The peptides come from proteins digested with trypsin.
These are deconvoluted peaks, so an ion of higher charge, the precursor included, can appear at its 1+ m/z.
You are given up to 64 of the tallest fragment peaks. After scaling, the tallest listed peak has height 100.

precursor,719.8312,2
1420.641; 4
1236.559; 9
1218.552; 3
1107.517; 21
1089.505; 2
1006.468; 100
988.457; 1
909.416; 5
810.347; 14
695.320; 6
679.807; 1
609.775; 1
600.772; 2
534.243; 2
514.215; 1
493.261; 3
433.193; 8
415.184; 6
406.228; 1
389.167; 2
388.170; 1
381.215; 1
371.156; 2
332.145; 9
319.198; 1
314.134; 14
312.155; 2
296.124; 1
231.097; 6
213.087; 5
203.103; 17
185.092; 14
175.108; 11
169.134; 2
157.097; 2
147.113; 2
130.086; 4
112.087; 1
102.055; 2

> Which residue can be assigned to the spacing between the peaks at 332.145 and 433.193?
Difference 101.048, in line with threonine (T) (residue mass 101.048).

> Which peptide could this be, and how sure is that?
TTETPVDSDSSTAK
Assignment confidence: 99%

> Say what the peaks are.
{"102.06": "E immonium", "130.09": "y1-NH3", "147.11": "y1", "175.11": "a2", "185.09": "b2-H2O", "203.10": "b2", "213.09": "int. TE-H2O", "231.10": "int. TE", "312.16": "int. PVD", "314.13": "b3-H2O", "319.20": "y3", "332.15": "b3", "406.23": "y4", "415.18": "b4-H2O", "433.19": "b4", "493.26": "y5", "514.22": "int. PVDSD", "609.78": "y12-H2O 2+", "695.32": "y7", "810.35": "y8", "909.42": "y9", "988.46": "y10-H2O", "1006.47": "y10", "1089.51": "y11-H2O", "1107.52": "y11", "1218.55": "y12-H2O", "1236.56": "y12"}

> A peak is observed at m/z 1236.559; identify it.
m/z 1236.559 is y12: the last 12 residues (ETPVDSDSSTAK), charge 1+.

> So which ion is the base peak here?
The peak at m/z 1006.468 is y10: the last 10 residues (PVDSDSSTAK), charge 1+.

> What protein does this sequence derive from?
Chaperone protein DnaJ (LOC107828423, A0A1S4DCN5, Nicotiana tabacum), residues 461 to 474.